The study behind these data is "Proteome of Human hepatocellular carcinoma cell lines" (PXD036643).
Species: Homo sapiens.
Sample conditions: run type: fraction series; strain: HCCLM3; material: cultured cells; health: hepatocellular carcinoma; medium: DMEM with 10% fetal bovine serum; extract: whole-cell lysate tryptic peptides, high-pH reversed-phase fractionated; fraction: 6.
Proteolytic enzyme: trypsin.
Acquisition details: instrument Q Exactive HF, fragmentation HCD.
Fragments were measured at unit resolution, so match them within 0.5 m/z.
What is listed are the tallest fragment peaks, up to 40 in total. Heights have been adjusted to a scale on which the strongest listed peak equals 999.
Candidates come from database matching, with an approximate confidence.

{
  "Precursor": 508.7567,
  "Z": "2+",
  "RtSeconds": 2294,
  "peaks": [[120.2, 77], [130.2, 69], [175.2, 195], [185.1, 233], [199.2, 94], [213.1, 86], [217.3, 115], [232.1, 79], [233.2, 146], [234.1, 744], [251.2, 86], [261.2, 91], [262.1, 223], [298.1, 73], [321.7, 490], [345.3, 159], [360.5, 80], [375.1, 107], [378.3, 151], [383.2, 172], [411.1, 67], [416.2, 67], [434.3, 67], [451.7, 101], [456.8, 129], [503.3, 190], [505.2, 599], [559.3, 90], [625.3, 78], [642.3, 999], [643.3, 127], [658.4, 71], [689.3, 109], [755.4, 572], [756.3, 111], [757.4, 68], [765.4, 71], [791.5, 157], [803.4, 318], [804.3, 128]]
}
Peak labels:
120.2 → imm F
175.2 → y1+
232.1 → y2+
234.1 → a2+
262.1 → b2+
321.7 → y5++
345.3 → y3+
375.1 → b3+
378.3 → y6++
451.7 → y7++
505.2 → y4+
625.3 → y5-NH3+
642.3 → y5+
643.3 → y5+ isotope
755.4 → y6+
756.3 → y6+ isotope
Putative peptide: NFLHC[+57.0215]LGR [very strong]
Modifications: carbamidomethylation on C5; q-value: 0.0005; Protein: Rab proteins geranylgeranyltransferase component A 1 (CHM, P24386); Location: 360-367